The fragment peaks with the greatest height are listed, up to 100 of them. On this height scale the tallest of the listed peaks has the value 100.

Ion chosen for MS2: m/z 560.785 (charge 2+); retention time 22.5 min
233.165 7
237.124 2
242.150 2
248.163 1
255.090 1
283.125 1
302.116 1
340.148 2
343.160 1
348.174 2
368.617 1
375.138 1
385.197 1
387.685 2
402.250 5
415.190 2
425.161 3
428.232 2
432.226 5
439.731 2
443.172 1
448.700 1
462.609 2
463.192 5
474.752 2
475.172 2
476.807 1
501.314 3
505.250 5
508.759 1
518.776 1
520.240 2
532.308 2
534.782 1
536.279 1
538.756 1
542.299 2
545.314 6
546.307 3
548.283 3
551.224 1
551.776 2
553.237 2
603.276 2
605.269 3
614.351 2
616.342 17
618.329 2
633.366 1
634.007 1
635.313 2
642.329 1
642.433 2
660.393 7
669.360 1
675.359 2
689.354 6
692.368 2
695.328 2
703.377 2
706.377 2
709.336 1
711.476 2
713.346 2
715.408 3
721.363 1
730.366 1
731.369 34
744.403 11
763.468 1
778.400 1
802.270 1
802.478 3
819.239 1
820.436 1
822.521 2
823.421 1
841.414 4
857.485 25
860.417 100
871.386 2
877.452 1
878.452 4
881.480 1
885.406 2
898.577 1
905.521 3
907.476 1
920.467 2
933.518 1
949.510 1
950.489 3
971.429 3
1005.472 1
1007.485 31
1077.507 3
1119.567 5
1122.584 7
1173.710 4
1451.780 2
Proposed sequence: IFEDALQER - confident, 99%
PTMs: none | Theoretical neutral mass: 1119.5560 Da | Explained intensity: 50% | Backbone bonds with an ion: 6 of 8 | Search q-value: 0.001 | Measured neutral mass: 1119.555 Da
Peaks accounted for: 233.165 = a2+; 242.150 = internal LQ; 415.190 = y3-NH3+; 432.226 = y3+; 545.314 = y4+; 551.776 = prec-H2O++; 616.342 = y5+; 689.354 = b6+; 713.346 = y6-H2O+; 731.369 = y6+; 860.417 = y7+; 1007.485 = y8+
Further peaks fit a co-eluting peptide: TYLENVVAGR, charge 2, m/z 561.30; its peaks: 402.250 = y4+; 501.314 = y5+; 744.403 = y7+; 857.485 = y8+

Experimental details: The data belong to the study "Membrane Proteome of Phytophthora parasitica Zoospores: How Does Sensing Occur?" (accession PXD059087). Taxonomy: Phytophthora nicotianae. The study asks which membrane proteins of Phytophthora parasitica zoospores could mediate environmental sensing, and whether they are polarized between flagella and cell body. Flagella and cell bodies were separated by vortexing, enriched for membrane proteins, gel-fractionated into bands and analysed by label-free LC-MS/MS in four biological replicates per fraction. The sample: material: zoospore flagella membrane fraction; time: zoospore stage; medium: V8 liquid medium, then 2% water agar for 7 days, zoospores released in water; extract: membrane-enriched (Mem-PER), SDS-PAGE gel band in-gel tryptic digest. The proteins underwent trypsin digestion. The measurements were made on timsTOF Pro.